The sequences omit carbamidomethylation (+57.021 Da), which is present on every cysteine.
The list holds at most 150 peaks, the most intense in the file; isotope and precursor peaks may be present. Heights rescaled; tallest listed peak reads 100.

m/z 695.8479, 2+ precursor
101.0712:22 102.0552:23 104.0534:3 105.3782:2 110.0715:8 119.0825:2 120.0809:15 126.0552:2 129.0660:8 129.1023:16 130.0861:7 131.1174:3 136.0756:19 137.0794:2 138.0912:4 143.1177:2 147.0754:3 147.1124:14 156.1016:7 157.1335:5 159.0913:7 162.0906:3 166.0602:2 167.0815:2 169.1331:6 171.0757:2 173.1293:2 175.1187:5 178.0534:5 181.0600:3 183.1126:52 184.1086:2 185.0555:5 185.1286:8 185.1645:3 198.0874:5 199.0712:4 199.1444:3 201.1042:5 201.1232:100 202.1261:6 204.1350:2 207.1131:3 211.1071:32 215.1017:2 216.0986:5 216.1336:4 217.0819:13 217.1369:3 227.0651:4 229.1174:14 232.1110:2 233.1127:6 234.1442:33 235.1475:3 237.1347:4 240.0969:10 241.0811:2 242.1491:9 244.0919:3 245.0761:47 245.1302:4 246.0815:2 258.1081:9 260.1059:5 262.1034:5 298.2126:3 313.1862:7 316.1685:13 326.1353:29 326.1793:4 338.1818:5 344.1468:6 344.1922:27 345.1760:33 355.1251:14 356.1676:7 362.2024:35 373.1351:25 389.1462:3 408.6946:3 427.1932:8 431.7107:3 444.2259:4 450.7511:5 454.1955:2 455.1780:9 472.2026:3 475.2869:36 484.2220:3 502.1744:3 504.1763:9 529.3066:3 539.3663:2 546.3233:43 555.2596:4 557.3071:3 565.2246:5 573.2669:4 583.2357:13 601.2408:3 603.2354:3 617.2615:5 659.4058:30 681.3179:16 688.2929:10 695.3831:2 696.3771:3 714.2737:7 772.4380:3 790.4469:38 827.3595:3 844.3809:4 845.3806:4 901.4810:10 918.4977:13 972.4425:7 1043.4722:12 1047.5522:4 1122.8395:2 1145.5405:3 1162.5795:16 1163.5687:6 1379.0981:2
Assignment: EVDEQMLAIQSK
Assignment confidence: 99%
Taxon: Mus musculus | Residues the ladder does not order: E1-V2
Identified fragments:
| m/z | ion |
|---|---|
| 101.0712 | Imm-Q |
| 102.0552 | a1 |
| 104.0534 | Imm-M |
| 129.1023 | y1-18 |
| 130.0861 | y1-17 |
| 147.1124 | y1 |
| 157.1335 | internal-LA-28 |
| 185.1286 | internal-LA |
| 198.0874 | internal-QS-18 |
| 201.1232 | a2 |
| 202.1261 | a2 M+1 |
| 211.1071 | b2-18 |
| 215.1017 | internal-VD |
| 216.0986 | internal-QS |
| 216.1336 | y2-18 |
| 217.0819 | internal-DE-28 |
| 217.1369 | internal-ML-28 |
| 227.0651 | internal-DE-18 |
| 229.1174 | b2 |
| 232.1110 | internal-QM-28 |
| 234.1442 | y2 |
| 235.1475 | y2 M+1 |
| 240.0969 | internal-EQ-18 |
| 242.1491 | internal-IQ |
| 245.0761 | internal-DE |
| 245.1302 | internal-ML |
| 246.0815 | internal-DE M+1 |
| 258.1081 | internal-EQ |
| 260.1059 | internal-QM |
| 298.2126 | internal-LAI |
| 313.1862 | internal-AIQ |
| 316.1685 | internal-MLA |
| 326.1353 | b3-18 |
| 344.1468 | b3 |
| 344.1922 | y3-18 |
| 345.1760 | y3-17 |
| 355.1251 | internal-DEQ-18 |
| 362.2024 | y3 |
| 373.1351 | internal-DEQ |
| 389.1462 | internal-EQM |
| 444.2259 | internal-QMLA |
| 450.7511 | y8-18^2 |
| 455.1780 | b4-18 |
| 472.2026 | internal-VDEQ |
| 475.2869 | y4 |
| 504.1763 | internal-DEQM |
| 546.3233 | y5 |
| 583.2357 | b5-18 |
| 601.2408 | b5 |
| 659.4058 | y6 |
| 714.2737 | b6-18 |
| 772.4380 | y7-18 |
| 790.4469 | y7 |
| 827.3595 | b7-18 |
| 901.4810 | y8-17 |
| 918.4977 | y8 |
| 1047.5522 | y9 |
| 1145.5405 | y10-17 |
| 1162.5795 | y10 |

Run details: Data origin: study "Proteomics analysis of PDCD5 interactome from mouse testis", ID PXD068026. The biological source of the sample is Mus musculus. Sample details: material: testis; genotype: wild type; extract: PDCD5 immunoprecipitate. Peptides were generated by digestion with trypsin. Recorded on Q Exactive Plus. Fragment peaks have been charge-reduced to 1+ wherever their charge could be determined.